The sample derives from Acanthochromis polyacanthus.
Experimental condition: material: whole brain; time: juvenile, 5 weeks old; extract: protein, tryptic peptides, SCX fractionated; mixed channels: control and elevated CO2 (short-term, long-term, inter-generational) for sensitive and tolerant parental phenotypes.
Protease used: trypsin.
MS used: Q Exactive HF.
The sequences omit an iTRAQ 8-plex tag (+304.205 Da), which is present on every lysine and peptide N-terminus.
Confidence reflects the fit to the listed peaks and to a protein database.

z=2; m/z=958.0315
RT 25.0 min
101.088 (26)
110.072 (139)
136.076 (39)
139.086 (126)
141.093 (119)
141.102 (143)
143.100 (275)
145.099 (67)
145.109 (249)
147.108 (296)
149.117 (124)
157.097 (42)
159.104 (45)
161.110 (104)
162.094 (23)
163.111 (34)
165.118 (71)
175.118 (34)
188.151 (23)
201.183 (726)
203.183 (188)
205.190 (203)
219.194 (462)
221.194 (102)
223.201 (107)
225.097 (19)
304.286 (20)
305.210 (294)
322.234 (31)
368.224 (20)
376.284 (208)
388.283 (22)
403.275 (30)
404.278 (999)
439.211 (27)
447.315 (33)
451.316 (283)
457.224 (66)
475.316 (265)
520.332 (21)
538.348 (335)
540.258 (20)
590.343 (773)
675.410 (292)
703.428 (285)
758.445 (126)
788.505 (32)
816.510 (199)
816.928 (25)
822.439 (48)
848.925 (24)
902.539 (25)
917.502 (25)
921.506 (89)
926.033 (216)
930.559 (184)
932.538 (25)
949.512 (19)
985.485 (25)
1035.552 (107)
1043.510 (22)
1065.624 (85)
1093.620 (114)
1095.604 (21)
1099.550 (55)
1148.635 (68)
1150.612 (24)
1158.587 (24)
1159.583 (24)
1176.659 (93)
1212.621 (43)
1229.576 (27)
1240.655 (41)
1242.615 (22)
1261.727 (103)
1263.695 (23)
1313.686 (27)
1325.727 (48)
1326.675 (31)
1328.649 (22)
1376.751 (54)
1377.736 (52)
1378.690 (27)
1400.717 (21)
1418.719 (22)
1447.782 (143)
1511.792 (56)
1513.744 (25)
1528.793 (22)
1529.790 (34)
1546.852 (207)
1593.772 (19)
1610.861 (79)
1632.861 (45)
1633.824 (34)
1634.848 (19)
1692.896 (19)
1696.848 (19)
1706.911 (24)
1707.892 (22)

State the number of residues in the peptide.
11 amino acid residues.

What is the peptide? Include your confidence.
1. VADLLNYM(ox)HSK (confidence 99%)

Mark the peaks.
{"451.32": "y1", "538.35": "y2", "675.41": "y3", "822.44": "y4", "1099.55": "y6", "1212.62": "y7", "1325.73": "y8", "1511.79": "y10", "404.28": "b1", "475.32": "b2", "590.34": "b3", "703.43": "b4", "816.51": "b5", "930.56": "b6", "1093.62": "b7", "1240.66": "b8", "1377.74": "b9", "520.33": "y2-H2O", "758.45": "y4-CH4SO", "921.51": "y5-CH4SO", "1035.55": "y6-CH4SO", "1148.64": "y7-CH4SO", "1261.73": "y8-CH4SO", "1376.75": "y9-CH4SO", "1447.78": "y10-CH4SO", "1176.66": "b8-CH4SO", "376.28": "a1", "447.32": "a2", "1065.62": "a7", "926.03": "parent-CH4SO++", "949.51": "parent-NH3++", "225.10": "HS internal", "110.07": "imm H", "136.08": "imm Y", "305.21": "cleaved tag"}

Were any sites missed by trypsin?
There are none.

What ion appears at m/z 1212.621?
m/z 1212.621 corresponds to y7, i.e. the last 7 residues (LNYMHSK), charge 1+.